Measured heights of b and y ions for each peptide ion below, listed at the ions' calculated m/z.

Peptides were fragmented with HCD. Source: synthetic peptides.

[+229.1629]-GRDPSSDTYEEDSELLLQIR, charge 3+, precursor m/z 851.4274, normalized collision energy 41
175.119	370	y1
222.150	90	b2²⁺
279.664	410	b3²⁺
287.192	50	b1
288.203	100	y2
371.706	30	b5²⁺
415.222	40	b6²⁺
416.262	110	y3
443.293	40	b2
472.735	999	b7²⁺
523.259	120	b8²⁺
529.346	200	y4
558.320	240	b3
604.791	100	b9²⁺
642.430	220	y5
669.312	210	b10²⁺
733.833	70	b11²⁺
755.514	170	y6
791.347	300	b12²⁺
834.863	100	b13²⁺
884.556	90	y7
899.384	190	b14²⁺
944.464	150	b7
971.588	300	y8
1012.468	40	b16²⁺
1086.615	140	y9
1215.658	70	y10
1344.701	70	y11

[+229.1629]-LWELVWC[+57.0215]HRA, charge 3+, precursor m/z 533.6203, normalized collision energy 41
192.111	10	y3²⁺
246.156	70	y2
343.254	430	b1
365.166	20	y5²⁺
383.215	180	y3
529.334	370	b2
543.246	350	y4
658.376	999	b3
729.325	390	y5
771.460	270	b4
828.393	80	y6
870.529	30	b5
941.477	20	y7

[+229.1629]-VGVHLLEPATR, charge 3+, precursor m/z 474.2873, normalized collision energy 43
175.119	170	y1
222.632	30	y4²⁺
276.167	30	y2
311.697	390	b4²⁺
329.239	80	b1
347.204	50	y3
368.239	50	b5²⁺
386.260	480	b2
400.237	10	y7²⁺
444.257	539	y4
485.328	999	b3
573.299	80	y5
622.387	160	b4
686.383	140	y6
799.467	50	y7

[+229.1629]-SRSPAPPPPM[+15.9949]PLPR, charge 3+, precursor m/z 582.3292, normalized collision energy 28
280.671	333	b3²⁺
364.716	833	b5²⁺
413.243	833	b6²⁺
460.755	166	y8²⁺
461.769	999	b7²⁺
509.281	999	y9²⁺
510.295	500	b8²⁺
632.339	333	b10²⁺
728.425	333	b5
823.449	166	y7

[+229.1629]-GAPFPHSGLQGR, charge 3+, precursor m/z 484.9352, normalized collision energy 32
120.081	30	F immonium
175.119	60	y1
232.140	40	y2
287.192	30	b1
358.229	859	b2
360.199	50	y3
377.701	290	y7²⁺
418.734	280	b6²⁺
426.228	490	y8²⁺
455.282	110	b3
462.250	120	b7²⁺
473.283	50	y4
490.761	50	b8²⁺
530.305	270	y5
547.303	30	b9²⁺
548.288	20	y10²⁺
602.350	999	b4
611.333	10	b10²⁺
617.337	699	y6
639.843	10	b11²⁺
699.403	10	b5
754.395	220	y7
851.448	110	y8

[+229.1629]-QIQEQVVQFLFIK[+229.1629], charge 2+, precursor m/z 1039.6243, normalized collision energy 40
358.229	999	b1
376.276	819	y1
471.313	350	b2
489.360	340	y2
599.371	410	b3
636.428	310	y3
728.414	410	b4
749.512	180	y4
856.473	739	b5
896.581	100	y5
955.541	529	b6
1024.639	120	y6
1054.609	290	b7
1123.708	60	y7
1182.668	190	b8
1329.736	70	b9